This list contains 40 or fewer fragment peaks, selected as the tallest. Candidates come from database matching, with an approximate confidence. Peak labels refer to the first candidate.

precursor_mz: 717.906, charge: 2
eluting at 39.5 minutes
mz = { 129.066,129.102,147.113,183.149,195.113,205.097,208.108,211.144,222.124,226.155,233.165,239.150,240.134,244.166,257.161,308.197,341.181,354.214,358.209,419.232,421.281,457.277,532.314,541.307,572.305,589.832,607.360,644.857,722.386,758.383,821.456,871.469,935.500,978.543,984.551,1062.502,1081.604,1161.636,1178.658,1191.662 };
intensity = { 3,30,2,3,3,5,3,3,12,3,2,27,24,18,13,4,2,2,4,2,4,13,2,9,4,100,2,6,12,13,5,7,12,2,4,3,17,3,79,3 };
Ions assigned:
m/z 147.113: y1
m/z 244.166: y2
m/z 358.209: y3
m/z 457.277: y4
m/z 572.305: y5
m/z 758.383: y6
m/z 871.469: y7
m/z 984.551: y8
m/z 1081.604: y9
m/z 541.307: y9^2
m/z 1178.658: y10
m/z 589.832: y10^2
m/z 257.161: b2
m/z 354.214: b3
m/z 978.543: b8
m/z 1191.662: b10
m/z 644.857: b11^2
m/z 129.102: y1-18
m/z 226.155: y2-18
m/z 341.181: y3-17
m/z 1161.636: y10-17
m/z 239.150: b2-18
m/z 240.134: b2-17
m/z 183.149: internal-PL-28
m/z 195.113: internal-PP
m/z 211.144: internal-PL
m/z 308.197: internal-PPL
m/z 421.281: internal-PPLI
m/z 607.360: internal-PPLIW
m/z 722.386: internal-PPLIWD
Peptide candidates:
1. KQPPLIWDVNPK - 99%
Chemical formula: C68H107N17O17
Calculated monoisotopic mass: 1433.8031 Da
Taxon: Homo sapiens

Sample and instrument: The sample was prepared from Homo sapiens. Peptides were fragmented with HCD.